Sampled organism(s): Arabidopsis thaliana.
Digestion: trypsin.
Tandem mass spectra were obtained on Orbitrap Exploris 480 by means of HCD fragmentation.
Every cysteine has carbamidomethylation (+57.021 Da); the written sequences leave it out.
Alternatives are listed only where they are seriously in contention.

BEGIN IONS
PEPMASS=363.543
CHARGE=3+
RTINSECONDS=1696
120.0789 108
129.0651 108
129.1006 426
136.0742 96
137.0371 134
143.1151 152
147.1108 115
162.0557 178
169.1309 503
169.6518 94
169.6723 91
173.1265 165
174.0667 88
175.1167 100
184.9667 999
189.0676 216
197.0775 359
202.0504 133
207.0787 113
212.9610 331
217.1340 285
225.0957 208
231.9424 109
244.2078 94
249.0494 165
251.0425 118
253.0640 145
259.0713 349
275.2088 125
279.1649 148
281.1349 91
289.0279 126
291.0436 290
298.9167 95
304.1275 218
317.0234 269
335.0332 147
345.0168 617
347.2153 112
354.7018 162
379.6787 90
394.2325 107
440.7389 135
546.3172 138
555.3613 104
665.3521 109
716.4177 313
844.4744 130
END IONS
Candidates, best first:
#1 LMGAGLDGVKK - highly likely
Chemical formula: C47H85N13O14S | Monoisotopic mass: 1087.6060 Da | Intensity explained: 17% | Backbone bonds with an ion: 6 of 10 | Observed mass: 1087.607 Da | Stretches of unproven order: L1-M2, G5-L6, D7-V9
Annotation: y1 = 147.11, y2 = 275.21, y5 = 546.32, y7 = 716.42, y8^2 = 394.23, y9 = 844.47, y1-H2O = 129.10, a2 = 217.13